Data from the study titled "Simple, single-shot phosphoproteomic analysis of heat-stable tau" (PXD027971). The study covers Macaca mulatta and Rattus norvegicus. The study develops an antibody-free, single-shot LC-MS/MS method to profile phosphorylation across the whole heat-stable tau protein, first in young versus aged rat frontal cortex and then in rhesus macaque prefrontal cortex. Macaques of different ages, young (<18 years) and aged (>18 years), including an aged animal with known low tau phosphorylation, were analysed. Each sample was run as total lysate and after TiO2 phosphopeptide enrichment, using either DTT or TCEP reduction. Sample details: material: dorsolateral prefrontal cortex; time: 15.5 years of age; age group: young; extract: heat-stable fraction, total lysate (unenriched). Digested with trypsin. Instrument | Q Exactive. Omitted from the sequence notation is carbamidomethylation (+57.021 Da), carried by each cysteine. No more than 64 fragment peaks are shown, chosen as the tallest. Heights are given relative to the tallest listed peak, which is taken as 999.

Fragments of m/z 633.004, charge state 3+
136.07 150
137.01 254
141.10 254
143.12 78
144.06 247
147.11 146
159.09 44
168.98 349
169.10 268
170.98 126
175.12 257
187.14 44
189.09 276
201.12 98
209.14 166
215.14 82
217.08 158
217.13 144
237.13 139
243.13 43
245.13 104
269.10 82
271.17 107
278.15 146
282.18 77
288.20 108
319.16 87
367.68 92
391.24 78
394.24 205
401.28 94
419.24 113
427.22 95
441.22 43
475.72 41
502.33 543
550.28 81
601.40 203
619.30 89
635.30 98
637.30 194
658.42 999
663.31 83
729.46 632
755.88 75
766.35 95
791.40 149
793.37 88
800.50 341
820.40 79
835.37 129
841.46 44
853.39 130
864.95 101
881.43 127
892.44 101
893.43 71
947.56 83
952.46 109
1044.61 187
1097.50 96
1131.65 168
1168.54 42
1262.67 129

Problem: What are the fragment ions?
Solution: 141.10 internal PA-CO, 169.10 internal PA, 175.12 y1, 187.14 internal TL-CO, 189.09 a2, 201.12 internal VT, 215.14 internal TL, 217.08 b2, 217.13 internal PF-CO, 245.13 internal PF, 269.10 internal HM, 271.17 y2-NH3, 282.18 internal PAL, 288.20 y2, 401.28 y3, 419.24 internal PALH, 475.72 b9^2+, 502.33 y4, 550.28 internal PALHM, 601.40 y5, 635.30 b6, 637.30 internal PALHMS, 658.42 y6, 729.46 y7, 766.35 b7, 800.50 y8, 835.37 b8-H2O, 853.39 b8, 947.56 y9, 1044.61 y10, 1097.50 b10, 1131.65 y11, 1168.54 b11, 1262.67 y12

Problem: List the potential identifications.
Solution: DTPALHMSPFAAGVTLLR (confidence 0.99)

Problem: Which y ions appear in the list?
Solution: y1, y2, y3, y4, y5, y6, y7, y8, y9, y10, y11 and y12.